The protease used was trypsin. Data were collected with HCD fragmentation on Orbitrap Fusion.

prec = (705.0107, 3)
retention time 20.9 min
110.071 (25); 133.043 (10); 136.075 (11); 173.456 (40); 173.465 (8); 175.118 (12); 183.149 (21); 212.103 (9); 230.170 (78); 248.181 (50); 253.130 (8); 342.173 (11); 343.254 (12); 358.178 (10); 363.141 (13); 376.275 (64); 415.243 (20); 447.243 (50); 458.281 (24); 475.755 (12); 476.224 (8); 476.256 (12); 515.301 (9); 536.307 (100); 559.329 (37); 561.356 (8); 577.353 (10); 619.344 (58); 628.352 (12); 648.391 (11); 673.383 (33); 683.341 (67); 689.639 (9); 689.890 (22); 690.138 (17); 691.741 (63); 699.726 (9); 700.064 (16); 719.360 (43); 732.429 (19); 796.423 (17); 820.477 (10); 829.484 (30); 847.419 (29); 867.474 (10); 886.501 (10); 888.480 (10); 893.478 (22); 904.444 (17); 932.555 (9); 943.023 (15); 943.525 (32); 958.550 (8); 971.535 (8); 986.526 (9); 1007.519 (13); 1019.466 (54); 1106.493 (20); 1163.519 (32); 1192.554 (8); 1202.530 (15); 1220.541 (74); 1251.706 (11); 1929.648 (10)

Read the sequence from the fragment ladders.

A neutral mass of 2112.010 Da follows from the precursor at m/z 705.0107 with charge 3+.

y series (read from the C-terminus; start 19.018, water plus a proton):
y1 376.275: +357.257 = K(+229.16)
y2 536.307: +160.032 = C(+57.02)
y3 683.341: +147.034 = M(+15.99)
y4 796.423: +113.082 = L/I
y5 893.478: +97.055 = P
y(n) 1007.519: +114.041 = possibly N, or G + G
What remains between the final y ion and the whole peptide (MH+)? 1105.50 = a gap, not read here

With a proton (1.007) as the starting point, the b ladder from the N-terminus reads:
b1 343.254: +342.247 = L/I with the terminal +229.16
b2 458.281: +115.027 = D
b3 559.329: +101.048 = T
b4 719.360: +160.031 = C(+57.02)
b5 847.419: +128.059 = Q
b6 904.444: +57.025 = G
b7 1019.466: +115.022 = D
b8 1106.493: +87.027 = S
b9 1163.519: +57.026 = G
b10 1220.541: +57.022 = G

Sequence matched: [+229.1629]-IDTC[+57.0215]QGDSGGPLM[+15.9949]C[+57.0215]K[+229.1629] (theoretical mass 2112.006 Da). The ladders do not distinguish L from I.

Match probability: 0.99
Marked peaks: 133.043 is C(cam) immonium, 212.103 is int. GGP, 230.170 is cleaved tag, 342.173 is y3^2, 343.254 is b1, 358.178 is int. PLM[+15.9949], 376.275 is y1, 415.243 is y5-64^2, 447.243 is y5^2, 458.281 is b2, 475.755 is y6^2, 476.256 is y6^2 iso1, 536.307 is y2, 559.329 is b3, 619.344 is y3-64, 683.341 is y3, 719.360 is b4, 732.429 is y4-64, 796.423 is y4, 829.484 is y5-64, 847.419 is b5, 886.501 is y6-64, 893.478 is y5, 904.444 is b6, 943.525 is y7-64, 1007.519 is y7, 1019.466 is b7, 1106.493 is b8, 1163.519 is b9, 1192.554 is y9-17, 1202.530 is b10-18, 1220.541 is b10